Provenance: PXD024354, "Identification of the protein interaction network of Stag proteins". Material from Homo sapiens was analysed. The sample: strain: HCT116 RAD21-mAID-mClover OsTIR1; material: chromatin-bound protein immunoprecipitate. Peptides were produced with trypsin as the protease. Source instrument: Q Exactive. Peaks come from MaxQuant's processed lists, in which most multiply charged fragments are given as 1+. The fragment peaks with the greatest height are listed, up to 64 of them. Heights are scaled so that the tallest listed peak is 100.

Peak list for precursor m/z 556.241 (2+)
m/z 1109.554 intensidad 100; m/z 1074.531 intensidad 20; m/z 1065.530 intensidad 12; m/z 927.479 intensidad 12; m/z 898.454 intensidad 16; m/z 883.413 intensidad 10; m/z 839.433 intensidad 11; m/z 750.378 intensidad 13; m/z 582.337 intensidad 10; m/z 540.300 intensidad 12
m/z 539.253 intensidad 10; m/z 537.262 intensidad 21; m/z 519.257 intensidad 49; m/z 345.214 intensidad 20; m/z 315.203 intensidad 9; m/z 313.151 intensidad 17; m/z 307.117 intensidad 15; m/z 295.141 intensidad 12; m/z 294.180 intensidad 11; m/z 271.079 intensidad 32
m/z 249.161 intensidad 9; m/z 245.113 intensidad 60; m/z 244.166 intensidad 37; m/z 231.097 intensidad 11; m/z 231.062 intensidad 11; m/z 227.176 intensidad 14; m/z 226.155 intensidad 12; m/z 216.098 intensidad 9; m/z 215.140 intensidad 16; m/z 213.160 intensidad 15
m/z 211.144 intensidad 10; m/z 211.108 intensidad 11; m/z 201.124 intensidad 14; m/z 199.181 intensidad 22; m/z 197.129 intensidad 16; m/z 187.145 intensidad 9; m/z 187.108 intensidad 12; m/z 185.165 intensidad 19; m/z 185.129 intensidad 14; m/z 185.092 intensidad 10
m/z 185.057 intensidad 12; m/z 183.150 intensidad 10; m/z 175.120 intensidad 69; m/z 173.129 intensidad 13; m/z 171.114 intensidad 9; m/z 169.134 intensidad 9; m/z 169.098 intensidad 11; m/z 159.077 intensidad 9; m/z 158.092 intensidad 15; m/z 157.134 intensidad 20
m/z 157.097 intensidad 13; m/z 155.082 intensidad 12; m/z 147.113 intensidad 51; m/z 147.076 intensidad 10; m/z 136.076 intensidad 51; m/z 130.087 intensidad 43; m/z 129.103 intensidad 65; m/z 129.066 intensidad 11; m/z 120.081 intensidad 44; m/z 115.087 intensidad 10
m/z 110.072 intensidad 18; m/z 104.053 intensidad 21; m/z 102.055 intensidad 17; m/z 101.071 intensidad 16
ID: DDMDFAGNVK
Estimated confidence: 90%
Mods: none
Molecular formula: C46H70N12O18S
Protein's organism: Homo sapiens
Precursor neutral mass: 1110.467 Da
Peak assignments:
104.053  imm(M)
120.081  imm(F)
129.103  y1-H2O
130.087  y1-NH3
147.113  y1
231.062  b2
750.378  y7